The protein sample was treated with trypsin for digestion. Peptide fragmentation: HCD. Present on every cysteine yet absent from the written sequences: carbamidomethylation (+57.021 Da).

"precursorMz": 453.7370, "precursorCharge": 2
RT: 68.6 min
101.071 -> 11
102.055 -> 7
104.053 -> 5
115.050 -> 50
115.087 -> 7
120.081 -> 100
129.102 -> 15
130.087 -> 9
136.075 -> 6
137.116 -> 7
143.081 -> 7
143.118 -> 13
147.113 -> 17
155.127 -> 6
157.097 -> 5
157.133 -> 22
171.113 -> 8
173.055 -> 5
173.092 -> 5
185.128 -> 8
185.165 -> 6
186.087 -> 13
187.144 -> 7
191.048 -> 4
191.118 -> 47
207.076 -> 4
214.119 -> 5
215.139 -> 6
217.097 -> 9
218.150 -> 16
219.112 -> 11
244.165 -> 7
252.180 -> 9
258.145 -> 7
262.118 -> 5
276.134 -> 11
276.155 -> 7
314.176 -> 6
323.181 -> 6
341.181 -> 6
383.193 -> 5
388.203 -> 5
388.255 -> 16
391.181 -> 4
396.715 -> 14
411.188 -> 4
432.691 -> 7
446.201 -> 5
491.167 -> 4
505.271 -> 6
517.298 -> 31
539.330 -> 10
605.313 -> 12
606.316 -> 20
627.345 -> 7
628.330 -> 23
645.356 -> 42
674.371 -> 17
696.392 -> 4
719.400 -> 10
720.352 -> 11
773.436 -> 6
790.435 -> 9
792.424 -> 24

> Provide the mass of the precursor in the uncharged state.
By the relation M = (m/z − 1.00728) × 2, M is 905.459 Da.

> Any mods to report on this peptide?
Yes, it carries carbamylation on the N-terminus.

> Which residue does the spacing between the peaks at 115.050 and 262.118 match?
The gap is 147.068, which matches phenylalanine (F), residue mass 147.068.

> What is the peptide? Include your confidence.
[+43.0058]-AFQEGIAK, high, 99%

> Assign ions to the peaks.
y1 147.113
y2 218.150
y4 388.255
y5 517.298
y6 645.356
y6(2+) 323.181
y7 792.424
y7(2+) 396.715
b1 115.050
b2 262.118
y1-H2O 129.102
y1-NH3 130.087
y6-H2O 627.345
y6-NH3 628.330
y6-H2O(2+) 314.176
y7-NH3(2+) 388.203
internal GI-CO 143.118
internal IA-CO 157.133
internal GI 171.113
internal IA 185.128
internal FQ 276.134
Imm-Q 101.071
Imm-E 102.055
Imm-F 120.081

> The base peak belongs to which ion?
The annotation at m/z 120.081 is Imm-F, which stands for the immonium ion of phenylalanine.

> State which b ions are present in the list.
b1 and b2.

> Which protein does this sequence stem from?
Tyrosine-protein kinase BAZ1B (BAZ1B, Q9UIG0), residues 886 to 893.

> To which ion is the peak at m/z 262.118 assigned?
m/z 262.118: b2, the first 2 residues (AF), charge 1+.